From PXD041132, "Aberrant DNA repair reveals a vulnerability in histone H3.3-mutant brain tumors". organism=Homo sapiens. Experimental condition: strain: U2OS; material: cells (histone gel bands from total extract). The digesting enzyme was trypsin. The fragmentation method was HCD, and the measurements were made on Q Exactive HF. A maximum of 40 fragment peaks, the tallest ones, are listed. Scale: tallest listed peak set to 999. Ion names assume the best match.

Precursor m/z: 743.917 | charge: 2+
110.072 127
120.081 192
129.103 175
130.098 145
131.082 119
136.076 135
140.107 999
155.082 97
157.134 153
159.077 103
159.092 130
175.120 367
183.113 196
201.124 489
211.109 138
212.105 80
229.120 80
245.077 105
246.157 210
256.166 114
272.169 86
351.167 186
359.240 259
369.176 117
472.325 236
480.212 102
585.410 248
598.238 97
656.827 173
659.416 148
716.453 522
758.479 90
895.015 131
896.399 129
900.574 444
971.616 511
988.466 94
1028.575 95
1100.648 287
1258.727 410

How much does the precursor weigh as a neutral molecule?
(m/z − 1.00728) × 2 = 1485.819 Da.

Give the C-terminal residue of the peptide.
That is arginine (R).

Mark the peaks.
y(1) (175.12), y(2) (246.16), y(3) (359.24), y(4) (472.33), y(5) (585.41), y(6) (716.45), y(7) (900.57), y(8) (971.62), y(9) (1100.65), y(11) (1258.73), b(2) (229.12), b(2)-H2O (211.11), b(4)-H2O (369.18), a(2) (201.12), int(GT-CO) (131.08), int(GT) (159.08), int(AK(+56.03)) (256.17)

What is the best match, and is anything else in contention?
#1 EVGTEAK(+56.03)MLLLAR (0.90)

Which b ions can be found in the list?
b2.

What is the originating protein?
Proteasomal ATPase-associated factor 1 (PAAF1, Q9BRP4), residues 246 to 258.

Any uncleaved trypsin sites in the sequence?
Missed cleavages: none.